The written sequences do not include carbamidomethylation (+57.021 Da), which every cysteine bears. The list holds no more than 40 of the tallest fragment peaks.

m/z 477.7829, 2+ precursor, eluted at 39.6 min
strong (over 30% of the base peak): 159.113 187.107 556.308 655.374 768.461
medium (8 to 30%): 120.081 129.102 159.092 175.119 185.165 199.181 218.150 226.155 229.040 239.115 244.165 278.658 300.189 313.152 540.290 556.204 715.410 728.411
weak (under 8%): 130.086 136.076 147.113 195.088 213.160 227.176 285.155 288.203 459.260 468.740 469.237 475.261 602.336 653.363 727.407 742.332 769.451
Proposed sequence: SVIVPSGAPK (prob. 99%)
Calculated mass: 953.5546 Da
Precursor error: -3.5 ppm
Matched intensity: 66%
Protein match: Eukaryotic peptide chain release factor GTP-binding subunit ERF3B (GSPT2, Q8IYD1)
Residues: 191-200
Neutral mass: 953.551 Da
Assigned peaks:
y1	147.11
y2	244.17
y5	459.26
y6	556.31
y6^2	278.66
y7	655.37
y8	768.46
b2	187.11
b3	300.19
y1-18	129.10
y1-17	130.09
y2-18	226.16
a2	159.11
int(VI-28)	185.17
int(VI)	213.16
int(PSGA)	313.15

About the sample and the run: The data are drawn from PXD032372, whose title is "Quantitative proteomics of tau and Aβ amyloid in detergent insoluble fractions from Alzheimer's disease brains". The sample material stems from Homo sapiens. Recorded for this sample: material: frontal cortex; clinical group: Alzheimer's disease. Protease for the digest: trypsin. Spectra were recorded on Orbitrap Eclipse using HCD fragmentation.